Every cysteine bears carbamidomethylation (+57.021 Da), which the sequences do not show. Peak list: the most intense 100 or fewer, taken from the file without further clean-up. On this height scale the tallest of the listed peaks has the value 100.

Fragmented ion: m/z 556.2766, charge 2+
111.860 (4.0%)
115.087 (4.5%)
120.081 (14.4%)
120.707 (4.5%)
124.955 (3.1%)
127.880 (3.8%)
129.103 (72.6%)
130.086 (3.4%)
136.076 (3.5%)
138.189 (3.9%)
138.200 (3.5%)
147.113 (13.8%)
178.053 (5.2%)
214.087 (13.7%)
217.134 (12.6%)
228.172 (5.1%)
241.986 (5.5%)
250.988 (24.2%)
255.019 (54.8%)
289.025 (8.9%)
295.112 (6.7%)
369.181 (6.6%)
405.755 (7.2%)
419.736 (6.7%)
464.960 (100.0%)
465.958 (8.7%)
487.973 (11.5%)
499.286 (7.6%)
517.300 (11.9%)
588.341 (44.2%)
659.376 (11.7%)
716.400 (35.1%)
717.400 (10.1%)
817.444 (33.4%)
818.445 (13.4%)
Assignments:
- y1+, 147.11
- y4+, 517.30
- y5+, 588.34
- y6+, 659.38
- y7+, 716.40
- y8+, 817.44
- b2+, 295.11
- y1-H2O+, 129.10
- y1-NH3+, 130.09
- y4-H2O+, 499.29
- F immonium, 120.08
- y7+ iso1, 717.40
- y8+ iso1, 818.45
Rank 1: FM(ox)TGAAEQIK (very strong)
Modifications: oxidation on M2
Precursor error: +0.6 ppm
Share of listed intensity explained: 48%

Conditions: Source species: Homo sapiens. The experiment used HCD for fragmentation.